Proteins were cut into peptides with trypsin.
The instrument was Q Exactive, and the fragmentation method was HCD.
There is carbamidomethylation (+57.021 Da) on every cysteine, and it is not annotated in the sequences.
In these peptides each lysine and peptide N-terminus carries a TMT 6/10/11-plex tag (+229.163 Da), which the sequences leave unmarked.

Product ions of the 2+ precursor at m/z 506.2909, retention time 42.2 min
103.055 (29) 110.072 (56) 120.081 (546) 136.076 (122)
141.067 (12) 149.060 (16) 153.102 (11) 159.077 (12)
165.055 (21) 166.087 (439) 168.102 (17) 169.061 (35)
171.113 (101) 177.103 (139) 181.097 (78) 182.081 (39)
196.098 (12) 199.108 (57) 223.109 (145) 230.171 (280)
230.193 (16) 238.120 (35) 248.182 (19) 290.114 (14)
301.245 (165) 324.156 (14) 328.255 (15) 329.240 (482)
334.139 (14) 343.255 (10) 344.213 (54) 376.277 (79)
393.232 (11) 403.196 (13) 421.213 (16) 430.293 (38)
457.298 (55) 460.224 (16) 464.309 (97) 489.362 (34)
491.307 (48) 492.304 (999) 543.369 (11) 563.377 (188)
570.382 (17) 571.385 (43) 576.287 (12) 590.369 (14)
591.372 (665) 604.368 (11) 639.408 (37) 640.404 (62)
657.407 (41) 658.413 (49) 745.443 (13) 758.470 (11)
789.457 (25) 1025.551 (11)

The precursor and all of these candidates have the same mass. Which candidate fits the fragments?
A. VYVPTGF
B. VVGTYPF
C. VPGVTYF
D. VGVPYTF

Candidate A, VYVPTGF.

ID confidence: 0.98
Annotation:
- imm F, 120.081
- imm Y, 136.076
- int(TG-18), 141.067
- int(TG), 159.077
- y1, 166.087
- int(PT-28), 171.113
- int(PT-18), 181.097
- int(PT), 199.108
- y2, 223.109
- intact tag, 230.171
- a1, 301.245
- y3, 324.156
- b1, 329.240
- y4-18, 403.196
- y4, 421.213
- a2, 464.309
- b2, 492.304
- a3, 563.377
- b3, 591.372